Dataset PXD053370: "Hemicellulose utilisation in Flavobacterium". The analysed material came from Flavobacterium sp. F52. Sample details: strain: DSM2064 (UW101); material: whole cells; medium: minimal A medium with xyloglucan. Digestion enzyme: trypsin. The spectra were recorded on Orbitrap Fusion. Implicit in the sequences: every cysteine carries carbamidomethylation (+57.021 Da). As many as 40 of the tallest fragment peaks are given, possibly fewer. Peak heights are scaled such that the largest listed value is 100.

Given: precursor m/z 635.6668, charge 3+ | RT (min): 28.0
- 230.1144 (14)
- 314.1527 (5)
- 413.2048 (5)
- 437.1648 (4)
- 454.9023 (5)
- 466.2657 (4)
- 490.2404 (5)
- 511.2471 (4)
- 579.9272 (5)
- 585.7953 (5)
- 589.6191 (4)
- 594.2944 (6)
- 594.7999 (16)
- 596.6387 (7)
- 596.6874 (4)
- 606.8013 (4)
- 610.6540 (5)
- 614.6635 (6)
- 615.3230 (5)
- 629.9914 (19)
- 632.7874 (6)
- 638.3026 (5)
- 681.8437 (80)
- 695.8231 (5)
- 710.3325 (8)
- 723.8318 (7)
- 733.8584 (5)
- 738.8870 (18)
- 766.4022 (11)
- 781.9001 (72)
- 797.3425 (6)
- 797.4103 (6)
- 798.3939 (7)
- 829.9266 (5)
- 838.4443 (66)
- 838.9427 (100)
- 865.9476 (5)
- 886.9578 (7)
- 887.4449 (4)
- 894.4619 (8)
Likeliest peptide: TQISLPMRPDHGFLHR
Conf.: 90%
Molecular formula: C84H133N27O22S
Calculated mass: 1903.9839 Da
Precursor mass error: -2.8 ppm
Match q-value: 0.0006
Stretches of unproven order: T1-Q2, S4-L5, P6-D10, H11-L14
Assigned peaks:
- y6, 766.4022
- y11^2, 681.8437
- y13^2, 781.9001
- y14^2, 838.4443
- b2, 230.1144
- b14^2, 797.4103
- b15^2, 865.9476
- y14-NH3^2, 829.9266
- b4-NH3, 413.2048
- parent-NH3^3, 629.9914
- y14^2 isotope, 838.9427